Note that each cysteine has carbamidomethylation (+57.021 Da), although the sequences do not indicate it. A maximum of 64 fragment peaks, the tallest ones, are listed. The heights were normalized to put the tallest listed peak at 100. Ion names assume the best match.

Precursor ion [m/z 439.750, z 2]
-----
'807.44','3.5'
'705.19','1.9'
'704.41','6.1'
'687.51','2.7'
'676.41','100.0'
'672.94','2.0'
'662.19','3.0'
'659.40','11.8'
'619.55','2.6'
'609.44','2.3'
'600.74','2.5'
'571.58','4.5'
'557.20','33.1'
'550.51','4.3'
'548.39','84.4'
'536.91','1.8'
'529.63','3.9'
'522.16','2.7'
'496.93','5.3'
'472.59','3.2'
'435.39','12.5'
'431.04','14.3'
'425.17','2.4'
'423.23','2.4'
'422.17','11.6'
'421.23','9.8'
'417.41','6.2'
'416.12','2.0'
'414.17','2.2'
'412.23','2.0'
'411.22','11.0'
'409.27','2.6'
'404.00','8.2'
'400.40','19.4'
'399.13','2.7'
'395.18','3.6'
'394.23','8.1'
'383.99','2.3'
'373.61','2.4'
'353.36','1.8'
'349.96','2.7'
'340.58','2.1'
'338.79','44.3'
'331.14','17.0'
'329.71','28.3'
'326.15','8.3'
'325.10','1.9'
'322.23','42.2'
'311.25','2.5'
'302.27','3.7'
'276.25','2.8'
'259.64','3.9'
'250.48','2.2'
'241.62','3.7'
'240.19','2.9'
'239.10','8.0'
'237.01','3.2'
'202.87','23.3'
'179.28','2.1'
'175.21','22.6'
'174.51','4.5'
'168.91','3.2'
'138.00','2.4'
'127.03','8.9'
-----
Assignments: 322.23: y2 +FR, 435.39: y3 +L, 548.39: y4 +I, 676.41: y5 +Q, 338.79: y5²⁺, 807.44: y6 +M, 331.14: b3 +AMQ, 557.20: b5 +IL, 704.41: b6 +F, 659.40: y5-NH3, 175.21: y1 or a2, 431.04: prec-H2O²⁺
Sequences that fit:
1. AMQILFR (99%)
Theoretical neutral mass: 877.4844 Da
Matched intensity: 60%
Bonds covered: 6 of 6
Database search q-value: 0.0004
Residues whose order the peaks leave open: none

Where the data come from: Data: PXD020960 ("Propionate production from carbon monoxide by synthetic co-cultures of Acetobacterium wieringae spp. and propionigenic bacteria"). Organisms in this study: Acetobacterium wieringae and Anaerotignum neopropionicum DSM 3847. The peptides result from digestion with trypsin. Which instrument and fragmentation? LTQ Orbitrap and CID. Low-resolution MS/MS; allow 0.5 m/z on fragment masses.